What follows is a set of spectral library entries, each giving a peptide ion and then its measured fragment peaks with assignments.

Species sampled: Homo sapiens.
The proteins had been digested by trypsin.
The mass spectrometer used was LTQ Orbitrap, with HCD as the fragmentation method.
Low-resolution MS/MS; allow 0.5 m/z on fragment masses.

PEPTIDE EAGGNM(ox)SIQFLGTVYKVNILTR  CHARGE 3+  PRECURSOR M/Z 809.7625
201.1 23 b2
212.0 23
215.1 22
219.1 49
220.1 19
227.2 36
228.1 42
229.1 30
230.1 21
240.1 23 b3-H2O
242.1 23
248.1 46
262.1 20
270.2 23
276.1 22 y2
284.1 22
288.1 26
298.1 21
311.1 30
329.2 29
356.1 32
357.1 22
358.2 23 y6 2+
361.2 24
363.2 20
366.2 20
372.1 27
389.2 38 y3
411.2 27 b5-H2O
412.2 28 b5-NH3
457.2 22
469.2 18
502.3 22 y4
503.7 22
504.3 21
512.2 20
531.1 18
540.3 23
558.3 48
611.1 19
616.4 49 y5
617.4 23 y5 isotope
618.4 20
618.8 53
619.3 34
627.2 23
632.3 29 y11 2+
679.4 20
700.3 22
701.4 22
715.4 66 y6
716.4 27 y6 isotope
748.4 22 a8
763.4 19
765.4 19
766.5 22
767.5 20
768.3 27
787.9 20
805.4 41
818.0 30
818.5 28
826.5 36 y14 2+
827.0 37
827.5 28
837.4 18
843.5 56 y7
844.5 24 y7 isotope
875.5 22
879.5 19
881.5 24
883.0 22
883.5 27 y15 2+
913.8 20
917.9 22
927.1 29
960.5 24
1006.6 98 y8
1007.6 57 y8 isotope
1008.6 27
1009.6 19
1010.5 24
1045.6 21
1105.6 45 y9
1106.7 29 y9 isotope
1138.7 26
1139.6 31
1205.7 32
1206.7 31 y10
1235.6 44
1236.7 69
1237.4 20
1237.7 32
1263.7 100 y11
1264.8 77 y11 isotope
1265.6 24
1376.9 39 y12
1377.9 28 y12 isotope
1524.0 23 y13
1525.0 19 y13 isotope
Match confidence: firm, 99%

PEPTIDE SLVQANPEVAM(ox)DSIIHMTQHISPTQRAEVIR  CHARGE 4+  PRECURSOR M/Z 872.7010
200.2 18
201.1 89 b2
226.1 19
227.1 48
228.1 72
242.1 19
252.1 16
255.1 19
282.2 21 b3-H2O
285.1 24
297.2 22
298.2 23
300.1 27 b3
314.2 27
315.2 18
324.2 17
326.1 32
341.2 39
387.3 28 y3
498.2 17 y4-H2O
499.3 24 b5
611.4 17
635.3 29 y11 2+ or y16 3+
635.8 16
639.4 21
647.3 24
650.3 19
654.3 16
704.3 20
704.8 31
719.4 16
745.2 21
747.5 21
779.4 16
818.4 22
819.0 27
824.6 30
827.6 16
830.0 38
830.5 18
845.4 19
855.4 34
862.7 36
875.4 18
883.9 43 y15 2+ or y23 3+
884.6 30
897.5 20
901.1 16
904.5 16
905.9 38
928.7 17
937.8 21
938.3 47 b9
939.1 48
952.5 85 y16 2+
953.0 100
953.4 34
954.0 38
959.2 18
959.5 52 y25 3+
959.8 37
960.3 51
980.6 17
1001.2 18
1009.0 41 y17 2+
1009.6 75 b10
1010.0 32
1010.5 19
1011.1 19
1065.5 18 y18 2+
1066.4 22
1067.3 19
1109.0 32 y19 2+
1109.6 45
1110.1 54 b20 2+
1110.5 34
1113.6 18
1166.6 16 y20 2+ or b21 2+
1167.1 34
1167.6 34
1208.1 21
1208.7 46
1209.2 43
1240.6 16 y21 2+
1243.6 62
1244.1 84
1244.6 56
1245.1 26
1245.6 22
1276.6 43
1277.2 20
1293.2 34
1293.6 20
1294.2 17
1294.7 16
1325.6 17 y23 2+
1358.7 19 b13
1406.7 28 y12
1407.2 17
1407.7 19
Match confidence: firm, 99%

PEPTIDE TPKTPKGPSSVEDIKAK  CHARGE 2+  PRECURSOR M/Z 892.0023
200.2 8 y2-H2O
212.1 8
218.1 18 y2
226.1 37
230.1 11
265.1 9
283.2 13
309.2 15 b3-H2O
327.2 45 b3
328.2 10
340.2 9
346.2 22 y3
347.2 8
366.2 9
384.2 30
392.2 7
409.0 8
410.3 15 b4-H2O
428.2 62 b4
429.2 14 b4 isotope
431.1 20
436.1 8
458.2 12
459.4 29 y4
480.0 16
487.3 43
557.3 7
563.6 8
574.3 14 y5
620.8 7 y12-H2O 2+
629.8 10 y12 2+
641.0 9
644.7 7
648.1 12
653.4 11 b6
653.9 10
654.4 10
662.3 11
662.8 27
663.4 15
665.4 8
668.4 9
678.3 15 y13 2+
678.8 11
680.3 11
683.2 8
689.2 7
705.4 11
708.3 8
719.4 8 b14 2+
719.9 13
728.9 8 y14 2+
729.4 11
743.6 12
745.3 11
768.4 8
783.4 19
784.0 19
793.5 10
796.5 8
800.4 8
804.4 10
810.0 16
818.9 15
819.5 10
828.5 13
841.9 14
870.0 15
870.5 8
874.5 14
882.9 19 parent-H2O 2+
883.4 38
897.4 28
898.5 12
998.4 10
1010.5 18
1073.6 16 y10
1074.6 9 y10 isotope
1112.6 9 y11-H2O
1130.6 47 y11
1131.6 10 y11 isotope
1138.6 19
1139.6 8
1152.5 15
1191.6 8 b12-H2O
1209.6 20 b12
1210.6 9 b12 isotope
1223.6 8
1239.6 7
1258.7 10 y12
1297.6 44
1324.7 21 b13
1325.6 11 b13 isotope
1337.7 9
1355.8 100 y13
1356.8 57 y13 isotope
1437.7 13 b14
1438.8 18 y14-H2O
1456.8 15 y14
1457.8 15 y14 isotope
Match confidence: firm, 99%

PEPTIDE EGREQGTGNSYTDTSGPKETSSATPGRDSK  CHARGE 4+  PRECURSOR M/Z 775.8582
226.1 12
234.1 17 y2
283.1 13
330.2 27
426.2 16
431.2 11
436.1 11
458.1 12
480.1 34
482.2 12
499.6 17
500.1 12
508.8 15 b10 2+
550.3 11
558.3 17
559.4 16
574.9 11
600.3 14 b5
606.3 16
608.9 12
610.4 12
622.1 13
623.4 11
631.2 17
631.7 11
634.4 15
641.1 19
642.4 12
644.3 23
645.2 16
645.8 21
659.4 100 y6
660.4 31 y6 isotope
667.3 14
672.0 14
691.8 13
694.1 20
695.4 14
697.7 16
701.9 11
703.8 11
715.8 11
716.9 11
723.3 11
731.4 20
738.0 17
740.3 23
741.3 12
757.3 14
758.4 35 b7
759.4 15
760.0 14
760.4 32 y7
761.5 15 y7 isotope
766.9 20
767.5 14
767.9 17
769.5 14
770.4 12
770.8 14
771.7 22
772.2 16
783.0 12
802.9 16 y16 2+
803.4 16
813.8 11
815.4 19 b8
816.3 12 b8 isotope
831.4 13 y8
845.0 16
853.4 21 y17 2+
854.0 16
869.5 13 b17 2+
870.5 16
889.3 21
893.4 12
910.8 25
911.4 15 b9-H2O or y18 2+
911.9 12
928.3 11
929.4 20 b9
930.4 12 b9 isotope
944.0 11
951.0 17
956.6 20
957.1 12
961.4 33
961.9 43 y19 2+
962.4 24
969.8 11
988.3 12
989.4 11
998.4 13
1005.5 14 y10
1016.4 20 b10
1017.3 13 b10 isotope
1043.0 22 y20 2+
1043.5 20
1127.5 11
1179.5 13 b11
Match confidence: firm, 99%